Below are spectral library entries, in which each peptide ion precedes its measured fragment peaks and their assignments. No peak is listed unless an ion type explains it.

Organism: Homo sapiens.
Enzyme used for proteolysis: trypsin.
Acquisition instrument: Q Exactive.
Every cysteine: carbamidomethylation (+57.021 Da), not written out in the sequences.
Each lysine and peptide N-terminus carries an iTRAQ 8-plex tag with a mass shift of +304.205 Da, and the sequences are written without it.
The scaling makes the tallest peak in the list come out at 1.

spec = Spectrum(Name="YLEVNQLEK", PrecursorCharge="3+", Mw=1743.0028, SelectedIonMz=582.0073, ms2={101.0714: (0.097, "imm(Q)"), 102.0553: (0.157, "imm(E)"), 136.0757: (0.132, "imm(Y)"), 214.1188: (0.101, "VN internal"), 215.1397: (0.060, "LE-CO internal"), 243.1088: (0.123, "NQ internal"), 243.1341: (0.085, "LE internal"), 305.2090: (0.193, "cleaved tag"), 440.2768: (0.166, "a1"), 451.3141: (0.517, "y1"), 468.2721: (0.783, "b1"), 553.3618: (0.087, "a2"), 562.3464: (0.256, "y2-H2O"), 580.3569: (0.491, "y2"), 682.4053: (0.096, "a3"), 693.4420: (0.185, "y3"), 710.3990: (1.000, "b3"), 809.4685: (0.211, "b4"), 923.5144: (0.119, "b5"), 1051.5704: (0.059, "b6")})
Assignment confidence: near certain